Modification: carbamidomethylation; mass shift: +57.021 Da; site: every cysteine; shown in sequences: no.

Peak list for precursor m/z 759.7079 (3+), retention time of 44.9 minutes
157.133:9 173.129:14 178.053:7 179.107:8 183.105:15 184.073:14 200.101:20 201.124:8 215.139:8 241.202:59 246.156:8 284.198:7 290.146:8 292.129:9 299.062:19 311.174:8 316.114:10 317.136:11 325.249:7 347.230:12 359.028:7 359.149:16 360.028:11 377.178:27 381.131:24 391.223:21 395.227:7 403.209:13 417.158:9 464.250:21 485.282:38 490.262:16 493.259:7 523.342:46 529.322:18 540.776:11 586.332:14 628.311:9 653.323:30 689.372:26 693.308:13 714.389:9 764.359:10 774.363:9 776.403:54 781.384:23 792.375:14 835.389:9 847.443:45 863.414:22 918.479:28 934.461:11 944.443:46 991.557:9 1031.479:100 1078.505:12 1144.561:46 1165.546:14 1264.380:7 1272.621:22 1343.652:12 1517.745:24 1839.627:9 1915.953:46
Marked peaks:
y2 290.146
y3 377.178
y4 490.262
y5 653.323
y6 781.384
y7 944.443
y8 1031.479
y9 1144.561
y10 1272.621
y11 1343.652
b6 693.308
b7 792.375
b8 863.414
y6-NH3 764.359
b7-H2O 774.363
int. ALV 284.198
int. DEA 316.114
int. TDEA 417.158
Assignment: YTDEALVAAAQLSYQYISDR - 0.99
Modified residues: none
Chemical formula: C101H153N25O35
Calculated mass: 2276.0961 Da
Order taken from the database: Y1-L6, D19-R20

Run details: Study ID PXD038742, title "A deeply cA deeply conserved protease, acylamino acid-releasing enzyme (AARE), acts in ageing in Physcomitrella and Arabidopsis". Sample conditions: organism: Physcomitrella patens. Proteolysis was carried out with trypsin. Mass spectrometer used: Q Exactive.